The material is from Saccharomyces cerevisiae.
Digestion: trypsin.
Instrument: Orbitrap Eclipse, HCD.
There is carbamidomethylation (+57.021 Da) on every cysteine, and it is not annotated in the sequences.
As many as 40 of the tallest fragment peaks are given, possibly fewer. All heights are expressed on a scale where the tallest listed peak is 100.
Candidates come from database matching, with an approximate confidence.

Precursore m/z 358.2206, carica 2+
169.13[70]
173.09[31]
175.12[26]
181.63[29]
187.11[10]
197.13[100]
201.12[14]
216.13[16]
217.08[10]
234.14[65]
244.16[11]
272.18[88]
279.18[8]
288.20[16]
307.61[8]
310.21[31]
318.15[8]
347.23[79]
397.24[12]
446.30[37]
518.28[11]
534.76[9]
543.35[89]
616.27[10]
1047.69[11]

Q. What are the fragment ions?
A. 234.14 is y2 +SK | 347.23 is y3 +I | 446.30 is y4 +V | 543.35 is y5 +P | 272.18 is y5 2+ | 173.09 is b2 +TA | 216.13 is y2-H2O | 169.13 is int(PV-CO) | 197.13 is int(PV) | 201.12 is int(IS) | 310.21 is int(PVI) | 397.24 is int(PVIS)

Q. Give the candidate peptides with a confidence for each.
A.
1. TAPVISK	99%

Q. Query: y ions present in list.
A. y2, y3, y4 and y5.

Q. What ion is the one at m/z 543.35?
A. m/z 543.35 is assigned as y5, that is, the last 5 residues (PVISK), charge 1+.

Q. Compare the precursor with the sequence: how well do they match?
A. The m/z calculates to 358.2211, so the error is -1.3 ppm.

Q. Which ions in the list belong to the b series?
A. b2.